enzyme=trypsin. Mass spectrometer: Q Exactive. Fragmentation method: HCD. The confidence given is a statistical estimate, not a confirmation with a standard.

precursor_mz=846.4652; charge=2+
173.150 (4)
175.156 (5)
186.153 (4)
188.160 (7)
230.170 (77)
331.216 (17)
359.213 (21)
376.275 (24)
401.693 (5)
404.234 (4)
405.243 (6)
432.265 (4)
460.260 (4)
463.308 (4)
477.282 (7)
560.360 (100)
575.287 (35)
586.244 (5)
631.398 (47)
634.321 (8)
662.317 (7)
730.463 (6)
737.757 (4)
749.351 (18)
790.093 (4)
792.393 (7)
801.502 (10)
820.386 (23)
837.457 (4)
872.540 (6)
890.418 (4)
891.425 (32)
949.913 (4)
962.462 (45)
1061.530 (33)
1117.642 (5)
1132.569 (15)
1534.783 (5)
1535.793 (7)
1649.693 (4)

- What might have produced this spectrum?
  #1 [+229.1629]-ETDSSAAAVAPSK[+229.1629] | 99%

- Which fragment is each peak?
  tag ion = 230.17; a1 = 331.22; b1 = 359.21; y1 = 376.28; a2 = 432.27; b2 = 460.26; y2 = 463.31; y3 = 560.36; b3 = 575.29; y4 = 631.40; a4 = 634.32; b4 = 662.32; y5 = 730.46; b5 = 749.35; a6 = 792.39; y6 = 801.50; b6 = 820.39; p-H2O++ = 837.46; y7 = 872.54; b7 = 891.43; b8 = 962.46; b9 = 1061.53; y10 = 1117.64; b10 = 1132.57

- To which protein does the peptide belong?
  Ubiquitin carboxyl-terminal hydrolase 14 (USP14, P40826), residues 225 to 237.

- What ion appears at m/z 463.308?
  Identity of m/z 463.308: y2 - the last 2 residues (SK), charge 1+.

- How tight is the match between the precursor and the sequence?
  Error in ppm: +0.9 (calculated m/z 846.4644).

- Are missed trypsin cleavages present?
  Missed cleavages: none.